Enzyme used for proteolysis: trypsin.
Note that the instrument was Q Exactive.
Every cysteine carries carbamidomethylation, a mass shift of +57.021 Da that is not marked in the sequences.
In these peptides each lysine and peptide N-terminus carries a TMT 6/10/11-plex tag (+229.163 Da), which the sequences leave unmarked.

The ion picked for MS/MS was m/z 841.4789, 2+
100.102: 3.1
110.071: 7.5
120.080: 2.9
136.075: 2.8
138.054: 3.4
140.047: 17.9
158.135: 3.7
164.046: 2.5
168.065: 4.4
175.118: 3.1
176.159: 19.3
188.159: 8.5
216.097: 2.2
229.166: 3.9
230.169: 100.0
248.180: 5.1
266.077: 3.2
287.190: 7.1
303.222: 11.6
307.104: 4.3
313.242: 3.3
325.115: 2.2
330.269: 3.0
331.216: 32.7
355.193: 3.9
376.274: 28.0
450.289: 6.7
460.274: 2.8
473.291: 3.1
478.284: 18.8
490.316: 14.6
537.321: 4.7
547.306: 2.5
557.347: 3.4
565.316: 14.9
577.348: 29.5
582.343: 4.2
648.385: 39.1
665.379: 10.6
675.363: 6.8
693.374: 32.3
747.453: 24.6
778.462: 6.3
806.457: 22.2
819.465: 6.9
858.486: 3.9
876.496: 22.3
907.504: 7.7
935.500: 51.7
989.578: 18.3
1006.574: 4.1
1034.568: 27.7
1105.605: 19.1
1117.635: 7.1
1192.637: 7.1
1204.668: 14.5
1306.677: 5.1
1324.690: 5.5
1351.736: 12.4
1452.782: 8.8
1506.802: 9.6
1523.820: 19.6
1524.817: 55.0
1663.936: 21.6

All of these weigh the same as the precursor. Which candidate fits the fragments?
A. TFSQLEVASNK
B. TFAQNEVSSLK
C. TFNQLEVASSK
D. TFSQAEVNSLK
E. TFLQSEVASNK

Candidate A: TFSQLEVASNK. In terms of matched b and y ions, the counts are 20 for A, 6 for B, 6 for C, 10 for D and 16 for E.

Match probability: 0.99
Interpreted peaks:
  120.080 immonium F
  216.097 internal SQ
  230.169 tag ion
  303.222 a1
  331.216 b1
  376.274 y1
  450.289 a2
  460.274 b2-H2O
  473.291 y2-NH3
  478.284 b2
  490.316 y2
  537.321 a3
  547.306 b3-H2O
  565.316 b3
  577.348 y3
  648.385 y4
  665.379 a4
  675.363 b4-H2O
  693.374 b4
  747.453 y5
  778.462 a5
  806.457 b5
  858.486 y6-H2O
  876.496 y6
  907.504 a6
  935.500 b6
  989.578 y7
  1006.574 a7
  1034.568 b7
  1105.605 b8
  1117.635 y8
  1192.637 b9
  1204.668 y9
  1306.677 b10
  1351.736 y10